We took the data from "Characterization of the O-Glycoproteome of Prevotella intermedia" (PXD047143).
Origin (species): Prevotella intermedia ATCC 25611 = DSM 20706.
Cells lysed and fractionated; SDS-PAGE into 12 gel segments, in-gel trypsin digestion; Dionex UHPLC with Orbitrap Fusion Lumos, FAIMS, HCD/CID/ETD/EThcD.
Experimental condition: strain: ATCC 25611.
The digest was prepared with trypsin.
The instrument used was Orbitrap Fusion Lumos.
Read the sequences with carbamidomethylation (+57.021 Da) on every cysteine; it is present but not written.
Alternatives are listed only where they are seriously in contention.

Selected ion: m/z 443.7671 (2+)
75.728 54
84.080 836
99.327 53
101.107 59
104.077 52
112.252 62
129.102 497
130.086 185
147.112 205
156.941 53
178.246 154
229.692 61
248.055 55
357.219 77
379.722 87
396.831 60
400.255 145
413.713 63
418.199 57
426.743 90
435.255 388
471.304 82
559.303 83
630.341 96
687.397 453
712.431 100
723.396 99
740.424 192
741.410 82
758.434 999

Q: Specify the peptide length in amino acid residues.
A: 8 amino acid residues.

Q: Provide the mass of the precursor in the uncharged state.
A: 885.520 Da; that is (m/z − 1.00728) times 2.

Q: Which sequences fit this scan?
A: KAMRPGVK, 99%

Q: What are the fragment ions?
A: imm K-NH3 at 84.080; a1 at 101.107; y1-H2O at 129.102; y1-NH3 at 130.086; y1 at 147.112; y7²⁺ at 379.722; y4 at 400.255; precursor-NH3²⁺ at 435.255; y6 at 687.397; a7 at 712.431; b7-NH3 at 723.396; b7 at 740.424; y7-NH3 at 741.410; y7 at 758.434

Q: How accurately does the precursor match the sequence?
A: Error -2.5 ppm vs. calculated m/z 443.7682.

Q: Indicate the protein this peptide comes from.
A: Peptidylprolyl isomerase (CUC04_10135, A0A2G9ID54), residues 669 to 676; it is shared, with other genes numbering 12.

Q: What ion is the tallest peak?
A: The ion observed at m/z 758.434 is y7. It represents the last 7 residues (AMRPGVK), charge 1+.